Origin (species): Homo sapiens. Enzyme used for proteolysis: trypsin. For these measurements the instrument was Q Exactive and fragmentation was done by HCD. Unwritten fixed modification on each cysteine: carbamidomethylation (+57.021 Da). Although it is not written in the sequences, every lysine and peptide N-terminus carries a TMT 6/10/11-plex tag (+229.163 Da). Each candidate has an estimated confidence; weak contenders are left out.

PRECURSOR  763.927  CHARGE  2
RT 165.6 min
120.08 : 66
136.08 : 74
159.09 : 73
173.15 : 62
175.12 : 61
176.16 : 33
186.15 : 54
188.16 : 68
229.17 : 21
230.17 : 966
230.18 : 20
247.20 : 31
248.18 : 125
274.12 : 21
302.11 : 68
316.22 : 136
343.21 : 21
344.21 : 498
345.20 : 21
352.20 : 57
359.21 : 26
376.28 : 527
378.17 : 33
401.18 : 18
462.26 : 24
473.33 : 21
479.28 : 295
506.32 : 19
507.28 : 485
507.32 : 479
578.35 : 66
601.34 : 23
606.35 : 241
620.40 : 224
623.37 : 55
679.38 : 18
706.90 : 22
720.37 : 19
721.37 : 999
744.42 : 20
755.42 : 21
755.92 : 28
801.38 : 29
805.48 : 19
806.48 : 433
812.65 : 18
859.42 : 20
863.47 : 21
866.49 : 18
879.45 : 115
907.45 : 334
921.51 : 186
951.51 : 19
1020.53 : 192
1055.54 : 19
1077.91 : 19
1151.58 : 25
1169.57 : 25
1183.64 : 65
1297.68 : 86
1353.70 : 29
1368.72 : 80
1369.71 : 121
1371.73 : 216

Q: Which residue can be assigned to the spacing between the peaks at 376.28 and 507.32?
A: Observed difference: 131.04. Matching residue: methionine (M). Residue mass: 131.04.

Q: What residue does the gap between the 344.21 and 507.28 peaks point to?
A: The match is tyrosine (Y): gap 163.07, residue mass 163.06.

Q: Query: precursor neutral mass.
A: In daltons, 1525.839, from (m/z − 1.00728) × 2.

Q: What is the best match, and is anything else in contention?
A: NYVDWIMK - 0.99

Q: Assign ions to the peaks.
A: 136.08 immonium Y, 159.09 immonium W, 230.17 whole tag, 274.12 internal DW-CO, 302.11 internal DW, 316.22 a1, 344.21 b1, 376.28 y1, 378.17 internal YVD, 401.18 internal VDW, 479.28 a2, 507.28 b2, 507.32 y2, 578.35 a3, 606.35 b3, 620.40 y3, 721.37 b4, 755.42 precursor-NH3²⁺, 755.92 precursor-NH3²⁺+i, 806.48 y4, 879.45 a5, 907.45 b5, 921.51 y5, 1020.53 b6, 1151.58 b7, 1183.64 y7

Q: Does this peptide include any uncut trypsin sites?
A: It has none.

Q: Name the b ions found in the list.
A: b1, b2, b3, b4, b5, b6 and b7.

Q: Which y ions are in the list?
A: y1, y2, y3, y4, y5 and y7.